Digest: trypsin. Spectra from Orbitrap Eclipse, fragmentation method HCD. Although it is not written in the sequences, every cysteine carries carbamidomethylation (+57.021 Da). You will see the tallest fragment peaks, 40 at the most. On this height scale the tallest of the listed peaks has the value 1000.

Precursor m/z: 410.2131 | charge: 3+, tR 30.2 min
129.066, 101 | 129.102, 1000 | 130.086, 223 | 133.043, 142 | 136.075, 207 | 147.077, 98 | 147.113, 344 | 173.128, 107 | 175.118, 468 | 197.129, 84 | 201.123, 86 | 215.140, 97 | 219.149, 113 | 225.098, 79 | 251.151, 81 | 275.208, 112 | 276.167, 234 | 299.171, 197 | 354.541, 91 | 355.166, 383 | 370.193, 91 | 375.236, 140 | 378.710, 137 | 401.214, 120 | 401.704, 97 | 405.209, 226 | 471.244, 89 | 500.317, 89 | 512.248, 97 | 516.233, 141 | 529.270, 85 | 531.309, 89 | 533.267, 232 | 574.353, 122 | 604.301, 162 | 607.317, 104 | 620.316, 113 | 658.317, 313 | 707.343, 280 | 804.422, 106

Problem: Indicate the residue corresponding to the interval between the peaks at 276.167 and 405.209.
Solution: They sit 129.042 apart, and that matches glutamate (E) (residue mass 129.043).

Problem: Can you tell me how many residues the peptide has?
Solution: 11 residues in total.

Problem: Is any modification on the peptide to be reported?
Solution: No modification to report.

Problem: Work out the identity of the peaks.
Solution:
* 147.077 = a2
* 175.118 = y1
* 276.167 = y2
* 405.209 = y3
* 471.244 = y8^2
* 512.248 = b5
* 533.267 = y4
* 604.301 = y5
* 607.317 = b6-18
* 804.422 = y7

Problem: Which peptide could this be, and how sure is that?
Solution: SSLHSLAQETR
ID confidence: very high

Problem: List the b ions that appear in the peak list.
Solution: b5.

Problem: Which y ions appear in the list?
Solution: y1, y2, y3, y4, y5, y7 and y8.

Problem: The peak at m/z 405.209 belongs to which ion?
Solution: m/z: 405.209 | Ion: y3 | Description: the last 3 residues (ETR), charge 1+